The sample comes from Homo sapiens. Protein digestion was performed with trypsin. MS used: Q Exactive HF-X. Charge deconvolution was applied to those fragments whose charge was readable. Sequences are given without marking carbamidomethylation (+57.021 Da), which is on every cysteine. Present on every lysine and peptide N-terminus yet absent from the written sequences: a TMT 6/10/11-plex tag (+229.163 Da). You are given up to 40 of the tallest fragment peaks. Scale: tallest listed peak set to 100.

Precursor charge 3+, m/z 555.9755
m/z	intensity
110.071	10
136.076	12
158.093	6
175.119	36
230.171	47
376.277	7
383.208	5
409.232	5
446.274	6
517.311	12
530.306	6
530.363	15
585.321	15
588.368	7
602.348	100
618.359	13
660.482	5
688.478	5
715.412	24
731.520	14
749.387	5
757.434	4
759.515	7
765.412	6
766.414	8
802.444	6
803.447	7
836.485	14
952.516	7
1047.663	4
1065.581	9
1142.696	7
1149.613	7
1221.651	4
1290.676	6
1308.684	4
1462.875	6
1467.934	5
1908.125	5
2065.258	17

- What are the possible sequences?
  RTDYVSPTASALR
Assignment confidence: very high, 99%

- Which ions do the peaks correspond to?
  y1 175.119
y4 446.274
y5 517.311
y6 618.359
y7 715.412
y8 802.444
b3 602.348
b4 765.412
b4++ 383.208
b8 1149.613
y1-NH3 158.093
b3-NH3 585.321
imm. Y 136.076
whole tag 230.171

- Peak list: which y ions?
  y1, y4, y5, y6, y7 and y8.

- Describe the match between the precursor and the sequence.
  Using the theoretical m/z of 555.9756, one obtains an error of -0.1 ppm.

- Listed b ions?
  b3, b4 and b8.

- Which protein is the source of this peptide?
  Uncharacterized protein KIAA1671 (KIAA1671, Q9BY89), residues 976 to 988.